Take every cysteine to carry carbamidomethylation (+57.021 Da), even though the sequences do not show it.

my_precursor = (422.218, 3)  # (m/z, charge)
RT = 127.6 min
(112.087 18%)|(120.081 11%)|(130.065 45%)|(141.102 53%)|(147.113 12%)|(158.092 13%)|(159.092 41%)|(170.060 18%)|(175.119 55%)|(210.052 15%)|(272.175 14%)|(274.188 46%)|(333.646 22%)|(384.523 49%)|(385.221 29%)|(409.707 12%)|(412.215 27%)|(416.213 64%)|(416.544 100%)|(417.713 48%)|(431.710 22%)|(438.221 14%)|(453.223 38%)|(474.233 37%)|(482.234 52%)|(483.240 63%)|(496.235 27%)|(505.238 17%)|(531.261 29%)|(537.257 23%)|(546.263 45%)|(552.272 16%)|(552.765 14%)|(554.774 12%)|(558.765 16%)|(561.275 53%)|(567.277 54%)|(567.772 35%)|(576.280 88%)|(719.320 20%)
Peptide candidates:
1) LWSLVPQEVR with a calcium ion in place of two protons (+37.947 Da) (unlocalised): 0.90
Source protein: Large ribosomal subunit protein uL15 (rpl-27a, Q9BKU5); Organism: Caenorhabditis elegans; Measured neutral mass: 1263.632 Da
Ion assignments: 416.544 (precursor-NH3+++), 576.280 (y9++), 416.213 (precursor-H2O+++), 483.240 (y8++), 175.119 (y1+), 567.277 (y9-H2O++), 384.523 (y9+++), 274.188 (y2+), 159.092 (immonium W), 474.233 (y8-H2O++), 567.772 (y9-NH3++), 333.646 (y5++), 112.087 (immonium R-NH3), 272.175 (a2+), 158.092 (y1-NH3+)

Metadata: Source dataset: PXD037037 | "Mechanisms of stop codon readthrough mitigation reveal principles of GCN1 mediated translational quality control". Species in the dataset: Caenorhabditis elegans and Homo sapiens. Proteins were cut into peptides with trypsin. Mass spectrometer: Q Exactive HF. Fragmentation method: HCD.